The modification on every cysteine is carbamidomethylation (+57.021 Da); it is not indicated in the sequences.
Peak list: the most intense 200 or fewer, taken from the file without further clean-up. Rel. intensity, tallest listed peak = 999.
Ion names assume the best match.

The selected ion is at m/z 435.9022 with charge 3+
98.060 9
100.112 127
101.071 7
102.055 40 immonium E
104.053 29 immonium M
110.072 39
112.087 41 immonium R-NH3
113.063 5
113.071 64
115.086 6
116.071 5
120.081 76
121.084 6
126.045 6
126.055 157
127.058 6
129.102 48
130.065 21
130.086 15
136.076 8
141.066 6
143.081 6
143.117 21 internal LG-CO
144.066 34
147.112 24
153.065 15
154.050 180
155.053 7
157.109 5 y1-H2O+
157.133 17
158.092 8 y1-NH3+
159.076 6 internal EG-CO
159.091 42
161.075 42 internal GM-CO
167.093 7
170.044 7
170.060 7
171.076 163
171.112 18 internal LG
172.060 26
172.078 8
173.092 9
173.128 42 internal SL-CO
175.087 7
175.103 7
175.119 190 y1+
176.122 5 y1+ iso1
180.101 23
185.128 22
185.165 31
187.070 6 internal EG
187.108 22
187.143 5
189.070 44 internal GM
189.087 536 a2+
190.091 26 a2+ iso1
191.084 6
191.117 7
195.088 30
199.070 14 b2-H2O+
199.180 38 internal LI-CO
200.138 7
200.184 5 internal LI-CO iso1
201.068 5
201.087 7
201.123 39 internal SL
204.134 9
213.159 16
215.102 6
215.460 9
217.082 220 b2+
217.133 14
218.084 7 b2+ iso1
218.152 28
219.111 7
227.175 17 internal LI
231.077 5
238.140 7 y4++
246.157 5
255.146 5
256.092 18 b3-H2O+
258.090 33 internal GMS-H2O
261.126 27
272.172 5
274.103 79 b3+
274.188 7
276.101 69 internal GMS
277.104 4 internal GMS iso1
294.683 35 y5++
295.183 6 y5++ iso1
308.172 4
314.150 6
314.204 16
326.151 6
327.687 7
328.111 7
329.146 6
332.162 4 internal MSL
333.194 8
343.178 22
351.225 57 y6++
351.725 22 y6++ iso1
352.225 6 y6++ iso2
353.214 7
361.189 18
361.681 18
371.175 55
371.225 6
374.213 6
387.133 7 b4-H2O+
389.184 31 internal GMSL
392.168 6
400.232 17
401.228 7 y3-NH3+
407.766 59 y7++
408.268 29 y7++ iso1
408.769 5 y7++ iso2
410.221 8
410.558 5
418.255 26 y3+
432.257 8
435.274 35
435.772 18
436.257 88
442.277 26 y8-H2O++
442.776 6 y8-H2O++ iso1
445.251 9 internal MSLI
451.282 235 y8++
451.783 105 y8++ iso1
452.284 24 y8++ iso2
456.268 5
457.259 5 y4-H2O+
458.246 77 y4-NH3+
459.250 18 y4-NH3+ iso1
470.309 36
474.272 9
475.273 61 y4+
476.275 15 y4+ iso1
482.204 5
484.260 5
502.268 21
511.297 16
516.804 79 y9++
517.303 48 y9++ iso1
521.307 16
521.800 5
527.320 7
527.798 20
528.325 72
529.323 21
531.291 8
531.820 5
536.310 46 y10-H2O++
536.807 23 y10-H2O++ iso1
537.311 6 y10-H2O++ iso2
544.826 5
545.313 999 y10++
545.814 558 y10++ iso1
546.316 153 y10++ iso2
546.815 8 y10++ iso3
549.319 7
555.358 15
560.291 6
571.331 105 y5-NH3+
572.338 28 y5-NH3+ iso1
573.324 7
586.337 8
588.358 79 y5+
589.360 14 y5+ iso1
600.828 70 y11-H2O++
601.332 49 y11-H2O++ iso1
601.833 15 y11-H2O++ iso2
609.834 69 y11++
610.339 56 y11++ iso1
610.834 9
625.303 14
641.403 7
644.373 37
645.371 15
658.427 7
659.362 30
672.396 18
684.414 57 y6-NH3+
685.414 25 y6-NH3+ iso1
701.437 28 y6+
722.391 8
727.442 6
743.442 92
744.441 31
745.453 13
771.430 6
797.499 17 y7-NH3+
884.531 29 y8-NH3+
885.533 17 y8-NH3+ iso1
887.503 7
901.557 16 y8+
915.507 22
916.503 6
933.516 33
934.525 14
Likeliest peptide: SEGMSLILGSRR (very high, 99%)
Elemental formula: C53H96N18O18S
Theoretical neutral mass: 1304.6871 Da
Precursor mass error: -1.8 ppm
Share of listed intensity explained: 67%
Bonds covered: 10 of 11
From protein: GTP cyclohydrolase 1 (folE2, Q0RBH4)
Position in protein: 172-183
Residues the ladder does not order: S10-R11

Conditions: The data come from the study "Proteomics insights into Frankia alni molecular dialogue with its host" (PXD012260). In terms of species, the sample is from Frankia alni ACN14a. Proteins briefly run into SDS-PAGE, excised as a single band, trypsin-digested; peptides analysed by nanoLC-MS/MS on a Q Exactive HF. Experimental condition: strain: ACN14a. Peptides were produced with trypsin as the protease.